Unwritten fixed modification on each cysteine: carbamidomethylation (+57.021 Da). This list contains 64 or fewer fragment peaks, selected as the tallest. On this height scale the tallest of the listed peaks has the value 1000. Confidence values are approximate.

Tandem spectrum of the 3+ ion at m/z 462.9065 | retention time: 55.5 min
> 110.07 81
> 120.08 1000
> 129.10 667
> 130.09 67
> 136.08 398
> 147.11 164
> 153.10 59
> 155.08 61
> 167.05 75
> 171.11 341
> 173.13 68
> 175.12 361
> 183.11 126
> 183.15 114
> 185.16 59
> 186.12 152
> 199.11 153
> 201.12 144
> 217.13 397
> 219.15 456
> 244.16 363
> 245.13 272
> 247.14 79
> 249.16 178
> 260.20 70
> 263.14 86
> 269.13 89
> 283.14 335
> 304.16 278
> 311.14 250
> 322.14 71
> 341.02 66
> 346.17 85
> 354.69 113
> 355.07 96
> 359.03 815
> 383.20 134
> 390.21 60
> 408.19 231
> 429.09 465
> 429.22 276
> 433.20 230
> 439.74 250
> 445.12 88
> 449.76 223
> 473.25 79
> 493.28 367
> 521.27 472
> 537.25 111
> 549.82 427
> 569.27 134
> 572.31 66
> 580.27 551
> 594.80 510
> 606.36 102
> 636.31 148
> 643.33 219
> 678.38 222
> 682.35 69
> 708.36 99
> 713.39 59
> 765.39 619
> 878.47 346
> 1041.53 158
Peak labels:
m/z 175.12: y_1 +R
m/z 304.16: y_2 +E
m/z 433.20: y_3 +E
m/z 580.27: y_4 +F
m/z 708.36: y_5 +K
m/z 354.69: y_5 2+
m/z 765.39: y_6 +G
m/z 383.20: y_6 2+
m/z 878.47: y_7 +L
m/z 439.74: y_7 2+
m/z 1041.53: y_8 +Y
m/z 521.27: y_8 2+
m/z 594.80: y_9 2+ +F
m/z 643.33: y_10 2+ +P
m/z 429.22: y_10 3+
m/z 199.11: b_2 +TP
m/z 346.17: b_3 +F
m/z 171.11: a_2
m/z 186.12: int(GK)
m/z 217.13: int(PF-CO)
m/z 245.13: int(PF)
m/z 283.14: int(FY-CO)
m/z 311.14: int(FY)
m/z 408.19: int(PFY)
m/z 120.08: F immonium
m/z 136.08: Y immonium
Candidate: TPFYLGKFEER (0.99)
Modified residues: none
Calculated monoisotopic mass: 1385.6980 Da
Mass error: -0.2 ppm
From protein: glutathione transferase (100116992, K7J2N2)
Residues: 125-135
Order not shown by the fragments: none

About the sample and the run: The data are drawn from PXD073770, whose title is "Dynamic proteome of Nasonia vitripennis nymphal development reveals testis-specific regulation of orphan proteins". Sample: Nasonia vitripennis. Protein digestion was performed with trypsin. Spectrometer: Q Exactive HF.